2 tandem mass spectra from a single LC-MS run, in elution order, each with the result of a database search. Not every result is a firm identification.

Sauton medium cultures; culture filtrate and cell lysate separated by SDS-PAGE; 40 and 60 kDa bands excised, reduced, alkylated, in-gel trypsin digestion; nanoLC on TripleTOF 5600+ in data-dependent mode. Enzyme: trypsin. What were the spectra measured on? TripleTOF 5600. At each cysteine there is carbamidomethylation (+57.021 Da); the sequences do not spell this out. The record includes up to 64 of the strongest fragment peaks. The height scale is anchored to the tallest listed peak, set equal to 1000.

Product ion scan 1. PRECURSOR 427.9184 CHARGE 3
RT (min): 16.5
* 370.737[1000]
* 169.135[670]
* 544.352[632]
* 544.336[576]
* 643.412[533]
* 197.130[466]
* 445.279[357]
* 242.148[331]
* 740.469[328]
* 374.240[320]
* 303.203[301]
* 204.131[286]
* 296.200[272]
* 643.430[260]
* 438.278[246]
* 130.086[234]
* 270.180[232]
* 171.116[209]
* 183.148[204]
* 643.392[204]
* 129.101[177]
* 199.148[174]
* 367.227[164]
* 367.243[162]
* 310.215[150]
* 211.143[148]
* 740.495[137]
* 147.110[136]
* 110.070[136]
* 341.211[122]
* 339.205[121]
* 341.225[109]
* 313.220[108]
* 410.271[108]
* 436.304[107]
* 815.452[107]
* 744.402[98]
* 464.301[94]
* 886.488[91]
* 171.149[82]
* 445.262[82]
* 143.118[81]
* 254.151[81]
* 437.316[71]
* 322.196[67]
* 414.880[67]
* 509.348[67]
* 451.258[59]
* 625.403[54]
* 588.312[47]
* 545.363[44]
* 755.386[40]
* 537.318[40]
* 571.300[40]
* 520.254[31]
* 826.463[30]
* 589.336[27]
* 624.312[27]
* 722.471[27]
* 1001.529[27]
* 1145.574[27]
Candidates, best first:
* WLLEPVVGRGR | uncertain
Measured neutral mass: 1280.733 Da
Labelled peaks: 370.74 (y7(2+)), 445.26 (y4), 544.34 (y5), 643.39 (y6)
Likely co-fragmented peptide: RPPIPGSDAAGVHYLR, 4+, precursor 427.23. Ions: 464.30 (b4), 815.45 (y7), 886.49 (y8), 1145.57 (y11)

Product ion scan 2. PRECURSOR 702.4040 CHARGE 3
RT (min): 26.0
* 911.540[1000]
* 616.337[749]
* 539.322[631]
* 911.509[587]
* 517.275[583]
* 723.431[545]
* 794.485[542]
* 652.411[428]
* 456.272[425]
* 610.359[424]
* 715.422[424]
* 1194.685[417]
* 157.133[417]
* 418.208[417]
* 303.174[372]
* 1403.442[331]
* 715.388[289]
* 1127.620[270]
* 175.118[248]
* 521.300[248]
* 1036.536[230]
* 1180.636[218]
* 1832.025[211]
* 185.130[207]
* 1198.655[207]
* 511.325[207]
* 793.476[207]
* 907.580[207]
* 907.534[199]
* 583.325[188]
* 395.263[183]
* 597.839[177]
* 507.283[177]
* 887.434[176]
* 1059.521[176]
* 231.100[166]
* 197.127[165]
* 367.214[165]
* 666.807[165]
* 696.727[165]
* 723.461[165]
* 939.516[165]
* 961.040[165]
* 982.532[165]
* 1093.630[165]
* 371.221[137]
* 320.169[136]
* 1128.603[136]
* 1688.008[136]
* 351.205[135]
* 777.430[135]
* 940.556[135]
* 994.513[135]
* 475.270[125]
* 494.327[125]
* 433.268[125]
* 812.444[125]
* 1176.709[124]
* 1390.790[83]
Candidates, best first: not identified
Measured neutral mass: 2104.190 Da